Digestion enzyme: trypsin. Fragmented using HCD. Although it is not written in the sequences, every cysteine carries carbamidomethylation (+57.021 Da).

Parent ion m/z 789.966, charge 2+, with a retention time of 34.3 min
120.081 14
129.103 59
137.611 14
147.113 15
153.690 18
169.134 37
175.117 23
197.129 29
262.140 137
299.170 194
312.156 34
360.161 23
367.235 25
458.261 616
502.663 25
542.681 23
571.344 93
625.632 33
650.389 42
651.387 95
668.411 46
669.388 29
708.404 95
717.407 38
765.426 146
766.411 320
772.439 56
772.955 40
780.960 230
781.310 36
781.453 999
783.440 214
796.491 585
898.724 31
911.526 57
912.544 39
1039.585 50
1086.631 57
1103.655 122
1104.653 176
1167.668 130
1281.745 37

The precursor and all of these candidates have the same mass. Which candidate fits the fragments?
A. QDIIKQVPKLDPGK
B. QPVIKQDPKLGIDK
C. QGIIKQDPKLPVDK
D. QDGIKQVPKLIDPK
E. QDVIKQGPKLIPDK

Answer: C
The counts of b and y ions that match are 2 for A, 2 for B, 11 for C, 2 for D and 3 for E.

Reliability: 99%
Interpreted peaks:
129.103 → y1-H2O
147.113 → y1
169.134 → PV-CO internal
197.129 → PV internal
262.140 → y2
299.170 → b3
312.156 → PVD internal
458.261 → y4
571.344 → y5
650.389 → b6-H2O
651.387 → b6-NH3
668.411 → b6
708.404 → b13-NH3++
765.426 → b7-H2O
766.411 → b7-NH3
780.960 → precursor-H2O++
781.453 → precursor-NH3++
783.440 → b7
796.491 → y7
911.526 → y8
1039.585 → y9
1103.655 → b10-H2O
1104.653 → b10-NH3
1167.668 → y10